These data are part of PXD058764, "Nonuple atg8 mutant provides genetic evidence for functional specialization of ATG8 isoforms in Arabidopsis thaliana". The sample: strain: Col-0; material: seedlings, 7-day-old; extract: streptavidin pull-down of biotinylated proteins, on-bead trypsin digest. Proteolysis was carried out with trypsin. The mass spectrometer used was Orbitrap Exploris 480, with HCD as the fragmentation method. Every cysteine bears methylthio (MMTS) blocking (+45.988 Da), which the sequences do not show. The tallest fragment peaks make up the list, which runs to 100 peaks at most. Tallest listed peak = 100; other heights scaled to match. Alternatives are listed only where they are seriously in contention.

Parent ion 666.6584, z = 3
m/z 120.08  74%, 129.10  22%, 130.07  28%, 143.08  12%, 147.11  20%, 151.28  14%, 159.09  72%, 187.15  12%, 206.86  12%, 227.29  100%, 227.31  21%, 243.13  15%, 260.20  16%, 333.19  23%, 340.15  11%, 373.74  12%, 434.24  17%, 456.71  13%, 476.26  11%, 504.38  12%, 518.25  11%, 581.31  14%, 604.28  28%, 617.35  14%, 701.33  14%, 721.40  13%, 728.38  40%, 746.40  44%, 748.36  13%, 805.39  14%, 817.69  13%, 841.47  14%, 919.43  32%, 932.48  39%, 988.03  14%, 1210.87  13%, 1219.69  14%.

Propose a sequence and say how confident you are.
LDVHGPEGNFWEDLELK, 0.99

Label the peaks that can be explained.
Imm-F 120.08
y1-H2O 129.10
y1 147.11
Imm-W 159.09
internal LE 243.13
y2 260.20
y5 617.35
y6-H2O 728.38
y6 746.40
b7 748.36
b8 805.39
b9 919.43
y7 932.48